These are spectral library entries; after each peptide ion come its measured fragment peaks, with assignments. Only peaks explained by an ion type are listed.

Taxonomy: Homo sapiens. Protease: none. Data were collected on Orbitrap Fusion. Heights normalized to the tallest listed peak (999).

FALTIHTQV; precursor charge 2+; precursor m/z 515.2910
84.044 102 imm. Q-17
86.096 999 imm. L/I
110.071 154 imm. H
118.086 81 y1
120.081 664 imm. F
191.118 211 a2
219.113 231 b2
229.118 81 y2-17
352.198 43 internal TIH
466.242 48 y4-18
484.252 74 y4
597.337 42 y5
698.384 143 y6
793.457 42 y7-18
811.467 378 y7
882.504 114 y8
Confidence in the match: 99%

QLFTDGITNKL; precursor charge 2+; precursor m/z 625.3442
120.081 965 imm. F
214.155 648 a2
224.140 322 b2-18
242.150 585 b2
260.197 202 y2
475.288 482 y4
559.794 149 b10^2+
587.283 181 b5-18
644.304 239 b6-18
645.393 528 y6
757.387 213 b7-18
758.372 252 b7-17
760.419 414 y7
859.422 172 b8-17
861.467 676 y8
972.476 204 b9-18
1008.534 999 y9
Confidence in the match: 99%

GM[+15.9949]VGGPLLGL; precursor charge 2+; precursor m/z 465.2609
86.096 849 imm. L/I
132.102 400 y1
155.081 30 internal GP
171.113 87 y2-18
183.149 59 internal PL-28
189.123 776 y2
205.064 200 b2
211.144 40 internal PL
212.103 47 internal GGP
268.166 28 internal GPL
302.208 180 y3
304.133 108 b3
325.188 50 internal GGPL
354.177 58 b5-64
361.154 50 b4
418.176 120 b5
451.230 35 b6-64
512.345 91 y5
515.230 35 b6
564.315 165 b7-64
569.366 20 y6
600.318 67 a7
610.302 43 b7-18
626.388 151 y7
628.313 477 b7
677.398 109 b8-64
713.403 47 a8
723.387 115 b8-18
725.453 36 y8
734.418 47 b9-64
741.395 999 b8
770.428 23 a9
798.417 512 b9
Confidence in the match: 99%

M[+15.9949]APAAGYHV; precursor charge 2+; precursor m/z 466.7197
110.071 179 imm. H
136.076 12 imm. Y
141.102 42 internal AP-28
169.097 35 internal AP
191.085 298 a2
219.080 175 b2
240.135 18 internal APA
255.145 124 y2
297.156 19 internal PAAG
309.155 39 y6^2+
418.209 31 y3
460.218 22 internal PAAGY
475.233 17 y4
546.269 48 y5
597.279 42 internal PAAGYH
617.304 43 y6
714.357 928 y7
785.395 23 y8
932.430 999 precursor
Confidence in the match: 99%